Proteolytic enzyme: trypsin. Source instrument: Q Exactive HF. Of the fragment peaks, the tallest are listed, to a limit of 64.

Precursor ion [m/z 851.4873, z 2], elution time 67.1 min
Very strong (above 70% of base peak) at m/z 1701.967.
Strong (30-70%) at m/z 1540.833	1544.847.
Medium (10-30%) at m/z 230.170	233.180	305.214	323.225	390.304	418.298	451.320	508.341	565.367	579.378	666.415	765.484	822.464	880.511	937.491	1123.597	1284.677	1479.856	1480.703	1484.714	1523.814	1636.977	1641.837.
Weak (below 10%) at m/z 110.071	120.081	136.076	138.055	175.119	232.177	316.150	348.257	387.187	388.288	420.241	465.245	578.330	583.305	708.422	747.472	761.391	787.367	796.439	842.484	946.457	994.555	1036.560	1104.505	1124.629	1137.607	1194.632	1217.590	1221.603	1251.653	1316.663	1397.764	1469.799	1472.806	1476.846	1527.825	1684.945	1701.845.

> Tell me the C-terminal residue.
K, lysine.

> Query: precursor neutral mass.
1700.960 Da; that is (m/z − 1.00728) times 2.

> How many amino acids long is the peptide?
Residue count: 10.

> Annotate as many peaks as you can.
p (1701.97), b1 (418.30), cleaved tag (305.21), y5 (822.46), b5 (880.51), y1 (451.32), y2 (508.34), y6 (937.49), y9 (1284.68), b3 (666.42), b2 (565.37), y3 (579.38), b7 (1123.60), a1 (390.30), b4 (765.48), b8 (1194.63), y8 (1137.61), y7 (1036.56), b6 (994.56), b9 (1251.65), y4 (708.42), p-H2O++ (842.48), internal TVD (316.15), imm F (120.08), b4-H2O (747.47)

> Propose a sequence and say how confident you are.
(+304.21)-LFTVDNEAGK(+304.21)
How sure: almost certain, 99%